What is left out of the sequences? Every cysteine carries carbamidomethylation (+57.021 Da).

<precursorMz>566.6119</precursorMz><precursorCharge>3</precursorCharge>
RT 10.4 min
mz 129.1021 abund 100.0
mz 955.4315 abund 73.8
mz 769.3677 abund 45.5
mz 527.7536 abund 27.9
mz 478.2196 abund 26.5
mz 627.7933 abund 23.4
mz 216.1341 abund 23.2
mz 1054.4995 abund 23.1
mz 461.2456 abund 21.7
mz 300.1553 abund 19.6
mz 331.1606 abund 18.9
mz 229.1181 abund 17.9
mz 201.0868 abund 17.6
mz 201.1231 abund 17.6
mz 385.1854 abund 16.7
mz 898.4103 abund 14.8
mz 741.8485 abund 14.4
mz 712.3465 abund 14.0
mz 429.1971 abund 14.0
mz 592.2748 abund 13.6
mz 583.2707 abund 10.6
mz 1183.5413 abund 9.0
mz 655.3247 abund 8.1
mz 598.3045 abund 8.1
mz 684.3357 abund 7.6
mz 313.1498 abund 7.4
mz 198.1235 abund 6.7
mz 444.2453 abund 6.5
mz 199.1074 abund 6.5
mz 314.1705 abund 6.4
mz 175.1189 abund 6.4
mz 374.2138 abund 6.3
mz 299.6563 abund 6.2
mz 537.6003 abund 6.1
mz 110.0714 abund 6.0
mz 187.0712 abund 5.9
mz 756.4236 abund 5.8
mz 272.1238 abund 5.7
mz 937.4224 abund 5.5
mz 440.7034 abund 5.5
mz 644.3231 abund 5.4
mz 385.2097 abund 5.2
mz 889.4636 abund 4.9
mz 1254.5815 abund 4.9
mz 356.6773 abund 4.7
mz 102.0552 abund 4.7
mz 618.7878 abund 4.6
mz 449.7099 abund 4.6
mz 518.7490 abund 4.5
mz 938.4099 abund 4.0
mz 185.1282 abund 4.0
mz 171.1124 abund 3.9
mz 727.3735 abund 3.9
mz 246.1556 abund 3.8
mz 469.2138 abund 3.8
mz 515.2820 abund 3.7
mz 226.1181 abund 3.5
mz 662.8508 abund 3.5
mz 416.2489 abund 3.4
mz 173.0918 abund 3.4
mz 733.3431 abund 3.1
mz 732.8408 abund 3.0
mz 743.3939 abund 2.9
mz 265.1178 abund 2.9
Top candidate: SKDLAEVGEGGGHSQAR (99%)
PTMs: none
Chemical formula: C68H112N24O27
Precursor error: +0.6 ppm
Intensity explained: 82%
Bonds covered: 16 of 16
From protein: 182 kDa tankyrase-1-binding protein (TNKS1BP1, Q9C0C2)
Protein positions: 1235-1251
Labelled peaks: imm. E at 102.0552, imm. H at 110.0714, int AE-CO at 173.0918, y1 at 175.1189, int LA at 185.1282, int GE at 187.0712, b2-H2O at 198.1235, b2-NH3 at 199.1074, int AE at 201.0868, int DL-CO at 201.1231, b2 at 216.1341, int DL at 229.1181, y2 at 246.1556, y5(2+) at 299.6563, int DLA at 300.1553, b3-H2O at 313.1498, int LAE at 314.1705, b3 at 331.1606, y7(2+) at 356.6773, y3 at 374.2138, y8(2+) at 385.1854, a4 at 416.2489, int DLAE at 429.1971, y9-H2O(2+) at 440.7034, b4 at 444.2453, y9(2+) at 449.7099, y4 at 461.2456, y10-H2O(2+) at 469.2138, y10(2+) at 478.2196, b5 at 515.2820, y11-H2O(2+) at 518.7490, y11(2+) at 527.7536, y16(3+) at 537.6003, y12-H2O(2+) at 583.2707, y12(2+) at 592.2748, y5 at 598.3045, y13-H2O(2+) at 618.7878, y13(2+) at 627.7933, b6 at 644.3231, y6 at 655.3247, y14(2+) at 684.3357, y7 at 712.3465, y15-H2O(2+) at 732.8408, y15-H2O(2+) M+1 at 733.3431, y15(2+) at 741.8485, b7 at 743.3939, y8 at 769.3677, y9 at 898.4103, y10-H2O at 937.4224, y10-NH3 at 938.4099, y10 at 955.4315, y11 at 1054.4995, y12 at 1183.5413, y13 at 1254.5815

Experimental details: Sample from Homo sapiens. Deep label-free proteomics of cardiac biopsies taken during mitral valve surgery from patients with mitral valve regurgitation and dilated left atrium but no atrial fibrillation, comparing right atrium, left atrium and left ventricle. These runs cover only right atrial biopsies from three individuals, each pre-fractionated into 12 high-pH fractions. Experimental condition: material: right atrium biopsy; clinical group: mitral valve regurgitation; fraction: 9. The proteins had been digested by trypsin. Data were collected with HCD fragmentation on Q Exactive.